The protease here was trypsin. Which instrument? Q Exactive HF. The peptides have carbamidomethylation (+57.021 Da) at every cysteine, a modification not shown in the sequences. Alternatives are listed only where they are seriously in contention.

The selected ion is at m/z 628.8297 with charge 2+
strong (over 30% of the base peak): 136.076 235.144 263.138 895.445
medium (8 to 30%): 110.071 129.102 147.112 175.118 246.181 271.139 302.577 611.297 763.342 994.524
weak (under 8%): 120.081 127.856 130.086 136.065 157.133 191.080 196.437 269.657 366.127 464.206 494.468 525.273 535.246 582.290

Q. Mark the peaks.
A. [(147.112, "y1 +K"), (246.181, "y2 +V"), (611.297, "y5 +SYD"), (895.445, "y8 +GNL"), (994.524, "y9 +V"), (263.138, "b2 +VY"), (129.102, "y1-H2O"), (130.086, "y1-NH3"), (235.144, "a2"), (271.139, "internal VGN"), (366.127, "internal SYD"), (136.076, "Y immonium")]

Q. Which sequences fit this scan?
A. VYVGNLSYDVK, probability 0.99

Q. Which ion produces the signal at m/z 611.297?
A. m/z 611.297 is identified as y5, representing the last 5 residues (SYDVK), charge 1+.